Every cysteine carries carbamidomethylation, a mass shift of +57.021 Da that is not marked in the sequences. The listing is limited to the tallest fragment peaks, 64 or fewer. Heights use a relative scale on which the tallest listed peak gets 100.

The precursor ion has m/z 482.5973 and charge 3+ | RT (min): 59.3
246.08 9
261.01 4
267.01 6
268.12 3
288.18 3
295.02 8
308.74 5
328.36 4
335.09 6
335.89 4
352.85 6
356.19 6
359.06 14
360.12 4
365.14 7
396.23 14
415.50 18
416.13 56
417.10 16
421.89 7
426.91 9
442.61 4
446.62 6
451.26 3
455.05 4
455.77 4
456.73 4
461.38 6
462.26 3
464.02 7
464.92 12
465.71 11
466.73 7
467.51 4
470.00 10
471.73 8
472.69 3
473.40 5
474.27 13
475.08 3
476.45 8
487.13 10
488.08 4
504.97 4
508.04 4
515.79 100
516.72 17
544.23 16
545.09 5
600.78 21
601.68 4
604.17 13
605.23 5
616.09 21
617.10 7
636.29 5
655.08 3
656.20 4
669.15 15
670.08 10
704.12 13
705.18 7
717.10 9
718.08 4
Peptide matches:
1. TNM[Oxidation]AAVLLEAGLAR - 99%
Mods: oxidation on M3; Bond coverage: 8 of 13; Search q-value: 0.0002; Neutral mass: 1444.770 Da; Order not shown by the fragments: T1-A5, A13-R14
Fragment matches: 246.08: y2+, 359.06: y3+, 360.12: y3+ 13C, 415.50: b8++, 416.13: y4+, 417.10: y4+ 13C, 487.13: y5+, 504.97: b5+, 515.79: b10++, 544.23: b11++, 600.78: b12++, 604.17: b6+, 605.23: b6+ 13C, 616.09: y6+ or y12++, 717.10: b7+, 718.08: b7+ 13C

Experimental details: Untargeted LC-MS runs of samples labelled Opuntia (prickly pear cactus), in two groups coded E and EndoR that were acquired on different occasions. Protease: trypsin. For these spectra the fragmentation method was CID. Expect fragment mass errors of up to 0.5 m/z.